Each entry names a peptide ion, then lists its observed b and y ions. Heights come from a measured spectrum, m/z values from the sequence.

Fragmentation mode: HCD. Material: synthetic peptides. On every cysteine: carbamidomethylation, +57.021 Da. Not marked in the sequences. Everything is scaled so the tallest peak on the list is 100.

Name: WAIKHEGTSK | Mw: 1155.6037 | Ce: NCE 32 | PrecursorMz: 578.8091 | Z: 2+
Mass & Height % & ion \\
147.113 & 31 & y1 \\
234.145 & 23 & y2 \\
258.124 & 100 & b2 \\
371.208 & 10 & b3 \\
392.214 & 20 & y4 \\
393.709 & 12 & y7^2 \\
450.251 & 45 & y8^2 \\
485.769 & 51 & y9^2 \\
499.303 & 6 & b4 \\
505.756 & 4 & b9^2 \\
521.257 & 26 & y5 \\
636.362 & 4 & b5 \\
658.315 & 97 & y6 \\
765.404 & 8 & b6 \\
786.410 & 65 & y7 \\
822.426 & 5 & b7 \\
899.495 & 56 & y8 \\
923.473 & 8 & b8 \\
970.532 & 28 & y9 \\
1010.505 & 11 & b9 \\
//

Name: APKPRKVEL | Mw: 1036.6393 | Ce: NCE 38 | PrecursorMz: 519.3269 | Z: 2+
Mass & Height % & ion \\
169.097 & 13 & b2 \\
483.808 & 17 & y8^2 \\
678.441 & 8 & b6 \\
741.462 & 100 & y6 \\
869.557 & 30 & y7 \\
966.609 & 9 & y8 \\
//

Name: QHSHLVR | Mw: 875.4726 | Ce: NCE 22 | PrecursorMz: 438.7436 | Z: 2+
Mass & Height % & ion \\
175.119 & 37 & y1 \\
266.125 & 22 & b2 \\
274.187 & 15 & y2 \\
374.714 & 37 & y6^2 \\
387.271 & 18 & y3 \\
524.330 & 26 & y4 \\
611.362 & 100 & y5 \\
//